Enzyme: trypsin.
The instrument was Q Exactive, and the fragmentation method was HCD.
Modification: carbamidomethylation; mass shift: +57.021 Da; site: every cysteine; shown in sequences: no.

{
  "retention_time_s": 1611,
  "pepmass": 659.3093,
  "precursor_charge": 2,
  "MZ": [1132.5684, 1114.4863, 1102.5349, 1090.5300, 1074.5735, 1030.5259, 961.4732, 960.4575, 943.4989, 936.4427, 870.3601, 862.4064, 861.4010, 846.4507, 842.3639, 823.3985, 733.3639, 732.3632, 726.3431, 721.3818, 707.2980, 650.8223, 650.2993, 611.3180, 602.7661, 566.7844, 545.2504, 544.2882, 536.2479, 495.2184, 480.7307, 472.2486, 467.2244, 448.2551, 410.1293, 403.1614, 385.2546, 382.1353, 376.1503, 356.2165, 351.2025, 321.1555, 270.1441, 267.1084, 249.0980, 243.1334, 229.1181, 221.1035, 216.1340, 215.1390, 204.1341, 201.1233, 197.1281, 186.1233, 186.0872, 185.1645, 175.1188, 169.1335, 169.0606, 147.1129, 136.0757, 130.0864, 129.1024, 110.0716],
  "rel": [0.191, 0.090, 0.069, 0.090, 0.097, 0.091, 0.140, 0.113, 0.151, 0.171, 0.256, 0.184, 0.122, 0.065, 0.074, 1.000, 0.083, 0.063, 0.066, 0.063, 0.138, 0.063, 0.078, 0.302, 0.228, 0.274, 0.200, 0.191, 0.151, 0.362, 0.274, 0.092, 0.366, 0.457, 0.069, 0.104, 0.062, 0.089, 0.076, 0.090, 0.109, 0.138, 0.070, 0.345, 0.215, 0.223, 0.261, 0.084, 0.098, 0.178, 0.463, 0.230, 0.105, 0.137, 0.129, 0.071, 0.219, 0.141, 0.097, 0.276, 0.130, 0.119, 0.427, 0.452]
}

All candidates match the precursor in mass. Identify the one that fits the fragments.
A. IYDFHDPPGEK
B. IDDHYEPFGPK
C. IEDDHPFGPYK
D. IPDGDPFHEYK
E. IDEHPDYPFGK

E, peptide IDEHPDYPFGK. Count of matched b and y ions: 2 for A, 6 for B, 7 for C, 2 for D and 16 for E.

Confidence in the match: secure
Assignments: 823.3985 = y7 | 204.1341 = y2 | 448.2551 = y4 | 110.0716 = imm H | 129.1024 = y1-H2O | 467.2244 = a4 | 495.2184 = b4 | 267.1084 = internal EH | 611.3180 = y5 | 147.1129 = y1 | 480.7307 = y8^2 | 229.1181 = b2 | 870.3601 = b7 | 201.1233 = a2 | 602.7661 = y10^2 | 249.0980 = internal EH-H2O | 545.2504 = y9^2 | 536.2479 = y9-H2O^2 | 707.2980 = b6 | 186.1233 = y2-H2O | 136.0757 = imm Y | 130.0864 = y1-NH3 | 960.4575 = y8 | 351.2025 = y3 | 1114.4863 = b9 | 382.1353 = internal DEH | 650.2993 = p-H2O^2 | 376.1503 = internal PDY | 842.3639 = a7 | 726.3431 = y6